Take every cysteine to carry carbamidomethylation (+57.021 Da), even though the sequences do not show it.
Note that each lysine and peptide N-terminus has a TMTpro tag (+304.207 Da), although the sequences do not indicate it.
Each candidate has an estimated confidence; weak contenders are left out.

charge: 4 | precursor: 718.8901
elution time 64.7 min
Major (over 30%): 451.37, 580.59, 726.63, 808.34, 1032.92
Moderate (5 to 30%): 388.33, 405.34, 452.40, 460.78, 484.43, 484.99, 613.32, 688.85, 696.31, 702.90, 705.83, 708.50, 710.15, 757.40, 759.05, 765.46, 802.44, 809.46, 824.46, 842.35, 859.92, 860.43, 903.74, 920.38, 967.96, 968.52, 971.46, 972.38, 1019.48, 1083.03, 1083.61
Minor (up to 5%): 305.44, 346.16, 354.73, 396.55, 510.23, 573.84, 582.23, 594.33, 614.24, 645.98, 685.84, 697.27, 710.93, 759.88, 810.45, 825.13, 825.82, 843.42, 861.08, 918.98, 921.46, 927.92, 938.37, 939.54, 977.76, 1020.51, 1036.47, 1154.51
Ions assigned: 451.37 -> y1 +K; 580.59 -> y2 +E; 708.50 -> y3 +Q; 354.73 -> y3^2; 613.32 -> y8^2; 594.33 -> b3 +SSD; 757.40 -> b4 +Y; 920.38 -> b5 +Y; 1019.48 -> b6 +V; 726.63 -> b7^2 +K; 824.46 -> b9^2 +PV; 859.92 -> b10^2 +A; 903.74 -> b11^2 +S; 1032.92 -> b13^2 +EE; 1083.03 -> b14^2 +T; 452.40 -> y1+i; 921.46 -> b5+i; 1020.51 -> b6+i
Top hit: SSDYYVKPVASEETQEK
Confidence: 99%
Could also be: nothing close
Modified residues: only the fixed ones
Molecular formula: C109[13C]21H205N23[15N]6O42
Monoisotopic mass: 2871.5324 Da
Bond coverage: 12 of 16
Protein: S-arrestin (Sag, P20443)
Residues: 252-268
Species: Mus musculus
Observed mass: 2871.531 Da
Peptide ends: one end was not made by the enzyme
Residues the ladder does not order: S1-D3, P8-V9

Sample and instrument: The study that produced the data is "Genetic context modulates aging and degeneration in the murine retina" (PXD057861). The sample originates from Mus musculus. Sample details: material: retina; mixed conditions: nine mouse strains at 4, 12 and 18 months, both sexes, plus pooled carrier channel. Protein digestion was performed with trypsin. Instrument: Orbitrap Eclipse; fragmentation: CID. The fragment scans are low resolution (about ±0.5 m/z).